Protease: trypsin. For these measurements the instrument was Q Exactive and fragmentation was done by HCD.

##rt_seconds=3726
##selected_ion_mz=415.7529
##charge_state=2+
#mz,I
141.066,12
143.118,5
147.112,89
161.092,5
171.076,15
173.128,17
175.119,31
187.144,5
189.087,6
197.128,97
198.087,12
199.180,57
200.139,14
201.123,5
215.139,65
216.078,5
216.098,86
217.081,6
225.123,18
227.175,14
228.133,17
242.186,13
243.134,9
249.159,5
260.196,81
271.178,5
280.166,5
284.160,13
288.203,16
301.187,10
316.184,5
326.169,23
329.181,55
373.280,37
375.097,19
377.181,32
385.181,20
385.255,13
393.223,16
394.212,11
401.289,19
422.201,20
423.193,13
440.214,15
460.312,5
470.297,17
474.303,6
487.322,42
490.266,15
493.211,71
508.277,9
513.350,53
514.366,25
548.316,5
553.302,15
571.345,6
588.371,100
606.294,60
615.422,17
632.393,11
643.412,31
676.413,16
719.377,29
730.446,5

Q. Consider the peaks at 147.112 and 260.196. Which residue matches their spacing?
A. The separation is 113.084, consistent with leucine or isoleucine (L/I) at residue mass 113.084.

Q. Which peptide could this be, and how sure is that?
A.
* ELTNILK, probability 98%

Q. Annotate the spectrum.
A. 588.371 y5 | 147.112 y1 | 260.196 y2 | 215.139 a2 | 329.181 int. LTN | 487.322 y4 | 373.280 y3 | 326.169 b3-H2O | 225.123 b2-H2O | 470.297 y4-NH3 | 440.214 b4-H2O | 553.302 b5-H2O | 242.186 y2-H2O | 243.134 b2 | 571.345 y5-NH3 | 316.184 a3

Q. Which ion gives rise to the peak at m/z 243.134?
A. Peak m/z 243.134 -> b2: the first 2 residues (EL), charge 1+.

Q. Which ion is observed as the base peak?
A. The m/z 588.371 peak is y5, meaning the last 5 residues (TNILK), charge 1+.